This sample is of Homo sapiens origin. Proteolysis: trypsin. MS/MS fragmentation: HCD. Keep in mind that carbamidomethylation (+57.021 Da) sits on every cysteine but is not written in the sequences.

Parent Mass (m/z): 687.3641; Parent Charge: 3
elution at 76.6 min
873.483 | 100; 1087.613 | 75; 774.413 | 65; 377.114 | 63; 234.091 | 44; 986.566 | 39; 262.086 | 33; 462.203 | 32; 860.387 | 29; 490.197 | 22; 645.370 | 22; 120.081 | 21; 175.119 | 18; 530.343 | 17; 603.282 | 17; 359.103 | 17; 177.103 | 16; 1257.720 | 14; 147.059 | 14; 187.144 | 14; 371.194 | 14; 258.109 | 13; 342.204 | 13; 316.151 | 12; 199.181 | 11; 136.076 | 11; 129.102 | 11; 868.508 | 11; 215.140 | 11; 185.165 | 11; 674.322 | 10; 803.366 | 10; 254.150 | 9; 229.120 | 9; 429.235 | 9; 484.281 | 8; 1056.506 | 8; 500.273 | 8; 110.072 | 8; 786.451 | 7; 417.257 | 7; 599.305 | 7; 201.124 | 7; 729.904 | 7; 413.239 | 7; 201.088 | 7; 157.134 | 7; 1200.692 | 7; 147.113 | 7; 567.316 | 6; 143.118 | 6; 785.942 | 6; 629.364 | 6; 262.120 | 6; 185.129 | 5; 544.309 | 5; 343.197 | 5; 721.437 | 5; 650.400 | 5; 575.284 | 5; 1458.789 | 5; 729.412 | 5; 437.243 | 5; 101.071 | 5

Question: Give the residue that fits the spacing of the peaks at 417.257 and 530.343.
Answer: They sit 113.086 apart, and that matches leucine or isoleucine (L/I) (residue mass 113.084).

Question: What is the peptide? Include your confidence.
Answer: (+43.01)-MSDILAEGITIVEDINKR
Estimated probability: 99%
Other possibilities: none close

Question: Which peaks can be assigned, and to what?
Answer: 175.12 = y1, 417.26 = y3, 530.34 = y4, 645.37 = y5, 774.41 = y6, 873.48 = y7, 437.24 = y7++, 986.57 = y8, 1087.61 = y9, 544.31 = y9++, 1200.69 = y10, 1257.72 = y11, 629.36 = y11++, 785.94 = y14++, 262.09 = b2, 377.11 = b3, 490.20 = b4, 603.28 = b5, 674.32 = b6, 803.37 = b7, 860.39 = b8, 359.10 = b3-H2O, 1056.51 = b10-H2O, 147.06 = a1, 234.09 = a2, 462.20 = a4, 575.28 = a5, 157.13 = int. LA-CO, 185.13 = int. LA, 187.14 = int. IT-CO, 201.09 = int. AE, 201.12 = int. DI-CO, 215.14 = int. IT, 229.12 = int. DI, 258.11 = int. AEG, 316.15 = int. SDI, 342.20 = int. DIL, 371.19 = int. LAEG, 413.24 = int. DILA, 429.24 = int. SDIL

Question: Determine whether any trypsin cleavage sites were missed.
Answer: 1; cleavage was missed after K17.

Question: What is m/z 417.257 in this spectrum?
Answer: m/z 417.257: y3, the last 3 residues (NKR), charge 1+.

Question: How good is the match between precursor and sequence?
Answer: The calculated m/z comes out at 687.3613, for an error of +4.1 ppm.

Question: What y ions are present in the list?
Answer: y1, y3, y4, y5, y6, y7, y8, y9, y10, y11 and y14.